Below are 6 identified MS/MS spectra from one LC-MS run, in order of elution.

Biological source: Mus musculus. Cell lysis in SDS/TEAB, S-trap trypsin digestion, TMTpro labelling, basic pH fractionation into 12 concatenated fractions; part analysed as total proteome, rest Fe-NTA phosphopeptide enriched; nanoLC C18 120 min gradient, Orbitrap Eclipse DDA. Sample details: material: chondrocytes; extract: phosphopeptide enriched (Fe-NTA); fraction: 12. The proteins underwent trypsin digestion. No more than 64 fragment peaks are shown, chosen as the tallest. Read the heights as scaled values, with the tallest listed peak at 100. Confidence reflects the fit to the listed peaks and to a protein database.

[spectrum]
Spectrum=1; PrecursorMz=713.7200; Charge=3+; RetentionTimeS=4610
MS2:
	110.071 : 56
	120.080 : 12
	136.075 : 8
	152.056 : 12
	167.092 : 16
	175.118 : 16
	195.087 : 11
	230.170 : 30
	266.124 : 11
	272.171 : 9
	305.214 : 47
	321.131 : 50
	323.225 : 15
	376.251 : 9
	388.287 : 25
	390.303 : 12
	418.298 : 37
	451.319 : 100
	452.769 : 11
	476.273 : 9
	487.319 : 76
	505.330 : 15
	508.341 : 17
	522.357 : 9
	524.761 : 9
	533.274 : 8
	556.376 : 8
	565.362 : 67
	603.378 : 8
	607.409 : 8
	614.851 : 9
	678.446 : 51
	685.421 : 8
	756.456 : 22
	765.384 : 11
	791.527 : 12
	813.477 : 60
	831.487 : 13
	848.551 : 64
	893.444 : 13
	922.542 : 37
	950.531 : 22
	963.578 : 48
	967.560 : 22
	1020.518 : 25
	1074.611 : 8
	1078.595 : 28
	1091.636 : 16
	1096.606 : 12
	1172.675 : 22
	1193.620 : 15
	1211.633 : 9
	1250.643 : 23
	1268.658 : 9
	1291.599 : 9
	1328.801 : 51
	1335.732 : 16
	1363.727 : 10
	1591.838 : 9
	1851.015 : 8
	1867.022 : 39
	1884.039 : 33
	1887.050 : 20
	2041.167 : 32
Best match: [+304.2071]-ISPT[+79.9663]AGHQN[+0.9840]GLLNK[+304.2071]
Estimated confidence: probable, 90%
Calculated monoisotopic mass: 2138.1382 Da
Peak annotations:
mz,ion
110.071,imm. H
167.092,int. GH-CO
195.087,int. GH
266.124,int. HQ
305.214,whole tag
390.303,a1
418.298,b1
451.319,y1
487.319,b2-H2O
505.330,b2
524.761,b7++
565.362,y2
614.851,y8++
678.446,y3
685.421,b4-H3PO4
756.456,b5-H3PO4
765.384,b4-H2O
791.527,y4
813.477,b6-H3PO4
848.551,y5
893.444,b6-H2O
950.531,b7-H3PO4
963.578,y6
1074.611,y7-NH3
1078.595,b8-H3PO4
1091.636,y7
1193.620,b9-H3PO4
1250.643,b10-H3PO4
1291.599,b9
1363.727,b11-H3PO4

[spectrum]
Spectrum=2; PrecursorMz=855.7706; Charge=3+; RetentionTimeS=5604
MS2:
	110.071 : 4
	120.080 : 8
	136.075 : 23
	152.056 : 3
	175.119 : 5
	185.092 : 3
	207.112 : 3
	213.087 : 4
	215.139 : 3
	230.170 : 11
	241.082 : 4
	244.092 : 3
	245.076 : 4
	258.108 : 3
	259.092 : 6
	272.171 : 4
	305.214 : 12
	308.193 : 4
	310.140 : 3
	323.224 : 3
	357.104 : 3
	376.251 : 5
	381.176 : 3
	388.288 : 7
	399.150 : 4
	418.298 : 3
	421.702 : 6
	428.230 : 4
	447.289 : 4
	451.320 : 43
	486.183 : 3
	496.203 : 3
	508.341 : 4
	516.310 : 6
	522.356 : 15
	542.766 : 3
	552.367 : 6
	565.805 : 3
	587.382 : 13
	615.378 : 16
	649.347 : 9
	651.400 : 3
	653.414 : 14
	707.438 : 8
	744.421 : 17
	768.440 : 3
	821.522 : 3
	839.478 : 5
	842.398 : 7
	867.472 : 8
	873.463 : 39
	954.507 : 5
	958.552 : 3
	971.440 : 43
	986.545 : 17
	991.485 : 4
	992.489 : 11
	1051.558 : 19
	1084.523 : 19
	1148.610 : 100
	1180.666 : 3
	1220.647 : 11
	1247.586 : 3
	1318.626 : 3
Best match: [+304.2071]-AC[+47.9847]SVEELYAVPPDADTTK[+304.2071]
Estimated confidence: probable, 85%
Calculated monoisotopic mass: 2564.2813 Da
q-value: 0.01
Peak annotations:
mz,ion
136.075,imm. Y
185.092,int. PD-CO
213.087,int. PD
241.082,int. EE-H2O
259.092,int. EE
305.214,whole tag
310.140,int. PPD
376.251,b1
381.176,int. PPDA
399.150,int. PDAD
451.320,y1
496.203,int. PPDAD
552.367,y2
565.805,y8-H2O++
653.414,y3
768.440,y4
839.478,y5
954.507,y6
1051.558,y7
1084.523,b7
1148.610,y8
1247.586,b8
1318.626,b9

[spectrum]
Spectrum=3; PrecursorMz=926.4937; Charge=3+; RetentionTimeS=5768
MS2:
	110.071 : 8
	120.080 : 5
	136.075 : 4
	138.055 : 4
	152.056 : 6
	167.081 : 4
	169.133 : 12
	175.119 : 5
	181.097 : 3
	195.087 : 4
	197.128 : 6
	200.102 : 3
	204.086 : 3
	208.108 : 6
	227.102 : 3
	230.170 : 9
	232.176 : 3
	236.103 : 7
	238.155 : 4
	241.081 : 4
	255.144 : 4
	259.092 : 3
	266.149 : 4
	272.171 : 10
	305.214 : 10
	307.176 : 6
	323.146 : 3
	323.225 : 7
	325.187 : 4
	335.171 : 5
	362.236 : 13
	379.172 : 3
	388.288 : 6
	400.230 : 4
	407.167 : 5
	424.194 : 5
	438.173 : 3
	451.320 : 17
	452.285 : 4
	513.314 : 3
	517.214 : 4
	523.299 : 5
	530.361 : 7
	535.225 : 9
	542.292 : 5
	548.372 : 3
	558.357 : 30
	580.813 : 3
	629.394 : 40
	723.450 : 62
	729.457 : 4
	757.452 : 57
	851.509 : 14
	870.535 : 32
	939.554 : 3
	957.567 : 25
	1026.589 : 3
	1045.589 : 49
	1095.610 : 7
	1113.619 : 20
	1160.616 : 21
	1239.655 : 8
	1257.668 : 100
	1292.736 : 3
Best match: [+304.2071]-GPVAQLSS[+79.9663]SPVLPN[+0.9840]GHQPLLQPR
Estimated confidence: probable, 90%
Calculated monoisotopic mass: 2776.4598 Da
Peak annotations:
mz,ion
110.071,imm. H
169.133,int. PV-CO
175.119,y1
195.087,int. GH
197.128,int. PV
200.102,int. AQ
255.144,y2-NH3
272.171,y2
305.214,whole tag
323.146,int. GHQ
362.236,b1
400.230,y3
407.167,int. PN[+0.9840]GH
438.173,int. N[+0.9840]GHQ
452.285,int. QPLL
513.314,y4
523.299,y9++
530.361,a3
535.225,int. PN[+0.9840]GHQ
558.357,b3
580.813,y10++
629.394,b4
723.450,y6
729.457,a5
757.452,b5
851.509,y7
870.535,b6
939.554,b7-H2O
957.567,b7
1026.589,b8-H3PO4
1045.589,y9
1113.619,b9-H3PO4
1160.616,y10
1257.668,y11

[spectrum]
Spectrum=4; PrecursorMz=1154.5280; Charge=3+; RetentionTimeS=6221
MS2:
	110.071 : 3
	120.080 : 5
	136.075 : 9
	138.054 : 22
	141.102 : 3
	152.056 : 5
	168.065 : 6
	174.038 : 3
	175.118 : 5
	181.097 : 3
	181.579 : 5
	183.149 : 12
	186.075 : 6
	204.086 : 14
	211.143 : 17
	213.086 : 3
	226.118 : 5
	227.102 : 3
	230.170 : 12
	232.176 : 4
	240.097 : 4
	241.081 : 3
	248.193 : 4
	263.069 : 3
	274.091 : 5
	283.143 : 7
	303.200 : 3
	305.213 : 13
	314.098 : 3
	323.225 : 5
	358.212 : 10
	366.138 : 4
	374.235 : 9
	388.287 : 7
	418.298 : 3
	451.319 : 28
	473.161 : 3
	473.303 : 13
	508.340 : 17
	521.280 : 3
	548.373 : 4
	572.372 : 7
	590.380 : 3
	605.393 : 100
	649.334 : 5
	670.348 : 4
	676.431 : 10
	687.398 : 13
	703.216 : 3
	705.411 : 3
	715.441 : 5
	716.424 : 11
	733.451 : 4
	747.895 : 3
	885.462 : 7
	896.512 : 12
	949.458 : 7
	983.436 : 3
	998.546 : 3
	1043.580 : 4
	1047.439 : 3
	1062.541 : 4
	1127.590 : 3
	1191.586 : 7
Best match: [+304.2071]-S[+79.9663]VVDM[+15.9949]DLEDTDDGDDNAPLFYQPGK[+304.2071] picked at isotope +1
Estimated confidence: secure, 98%
Calculated monoisotopic mass: 3459.5562 Da
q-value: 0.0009
Peak annotations:
mz,ion
120.080,imm. F
136.075,imm. Y
183.149,int. PL-CO
211.143,int. PL
226.118,int. QP
263.069,int. DM[+15.9949]
303.200,y3++
305.213,whole tag
358.212,int. PLF
451.319,y1
473.303,b2-H3PO4
508.340,y2
572.372,b3-H3PO4
605.393,y3
649.334,int. PLFYQ
670.348,b3
687.398,b4-H3PO4
715.441,y4-H2O
716.424,y4-NH3
733.451,y4
896.512,y5
949.458,b6-H3PO4
983.436,b6-CH4SO
1043.580,y6
1047.439,b6
1062.541,b7-H3PO4
1191.586,b8-H3PO4

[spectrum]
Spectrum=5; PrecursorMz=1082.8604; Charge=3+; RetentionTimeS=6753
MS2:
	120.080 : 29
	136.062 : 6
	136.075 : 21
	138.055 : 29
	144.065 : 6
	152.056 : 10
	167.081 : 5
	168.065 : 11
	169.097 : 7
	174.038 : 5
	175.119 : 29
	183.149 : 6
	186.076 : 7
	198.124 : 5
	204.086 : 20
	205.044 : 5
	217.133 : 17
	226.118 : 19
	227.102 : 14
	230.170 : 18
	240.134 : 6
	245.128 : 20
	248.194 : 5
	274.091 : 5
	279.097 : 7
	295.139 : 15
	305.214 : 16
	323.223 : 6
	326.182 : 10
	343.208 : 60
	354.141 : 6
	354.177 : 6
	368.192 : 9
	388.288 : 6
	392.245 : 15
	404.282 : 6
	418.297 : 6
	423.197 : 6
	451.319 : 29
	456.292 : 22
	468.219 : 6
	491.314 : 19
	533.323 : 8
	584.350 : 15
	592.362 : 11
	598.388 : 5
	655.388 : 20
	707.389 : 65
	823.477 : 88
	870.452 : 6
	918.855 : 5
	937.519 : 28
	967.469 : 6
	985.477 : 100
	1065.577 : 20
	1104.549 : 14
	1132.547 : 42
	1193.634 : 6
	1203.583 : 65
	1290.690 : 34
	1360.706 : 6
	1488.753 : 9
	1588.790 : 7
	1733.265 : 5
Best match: [+304.2071]-SVTDYDFAPFLNNS[+79.9663]PQQNPAAQLPAR picked at isotope +1
Estimated confidence: probable, 95%
Calculated monoisotopic mass: 3244.5515 Da
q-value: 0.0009
Peak annotations:
mz,ion
120.080,imm. F
136.075,imm. Y
169.097,int. AP
175.119,y1
198.124,int. PQ-CO
217.133,int. PF-CO
226.118,int. PQ
240.134,int. PAA
245.128,int. PF
279.097,int. DY
305.214,whole tag
326.182,y3-NH3
343.208,y3
354.177,int. PQQ
368.192,int. PAAQ
392.245,b1
456.292,y4
468.219,int. PQQN
491.314,b2
584.350,y5
592.362,b3
655.388,y6
707.389,b4
823.477,y8
870.452,b5
937.519,y9
967.469,b6-H2O
985.477,b6
1065.577,y10
1104.549,a7
1132.547,b7
1193.634,y11
1203.583,b8
1290.690,y12

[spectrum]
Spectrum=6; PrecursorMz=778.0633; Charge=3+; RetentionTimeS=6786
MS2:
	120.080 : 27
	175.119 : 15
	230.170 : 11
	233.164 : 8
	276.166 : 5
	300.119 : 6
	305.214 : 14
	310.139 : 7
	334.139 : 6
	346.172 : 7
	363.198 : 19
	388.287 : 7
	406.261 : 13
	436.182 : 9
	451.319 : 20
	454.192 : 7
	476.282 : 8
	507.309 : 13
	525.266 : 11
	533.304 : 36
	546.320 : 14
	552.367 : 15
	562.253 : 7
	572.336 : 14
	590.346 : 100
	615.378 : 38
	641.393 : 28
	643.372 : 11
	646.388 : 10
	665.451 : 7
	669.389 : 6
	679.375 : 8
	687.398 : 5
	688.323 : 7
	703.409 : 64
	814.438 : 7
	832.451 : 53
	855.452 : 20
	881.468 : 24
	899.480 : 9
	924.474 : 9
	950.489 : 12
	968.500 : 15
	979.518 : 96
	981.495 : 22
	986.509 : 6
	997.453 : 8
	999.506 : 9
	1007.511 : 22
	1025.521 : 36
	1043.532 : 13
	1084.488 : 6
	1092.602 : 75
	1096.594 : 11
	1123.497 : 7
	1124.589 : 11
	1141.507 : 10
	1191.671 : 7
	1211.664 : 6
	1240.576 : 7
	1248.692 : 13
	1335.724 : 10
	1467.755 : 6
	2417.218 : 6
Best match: [+304.2071]-TTT[+79.9663]PPDSGVLFEGLGISTR
Estimated confidence: secure, 98%
Calculated monoisotopic mass: 2331.1684 Da
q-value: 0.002
Peak annotations:
mz,ion
120.080,imm. F
175.119,y1
276.166,y2
300.119,int. PDS
305.214,whole tag
310.139,int. PPD
334.139,int. FEG
346.172,y3-NH3
363.198,y3
406.261,b1
454.192,int. PPDSG
476.282,y4
507.309,b2
533.304,y5
590.346,b3-H3PO4
646.388,y6
687.398,b4-H3PO4
688.323,b3
703.409,y7
814.438,y8-H2O
832.451,y8
899.480,b6-H3PO4
979.518,y9
986.509,b7-H3PO4
997.453,b6
1043.532,b8-H3PO4
1084.488,b7
1092.602,y10
1123.497,b8-H2O
1141.507,b8
1191.671,y11
1240.576,b9
1248.692,y12
1335.724,y13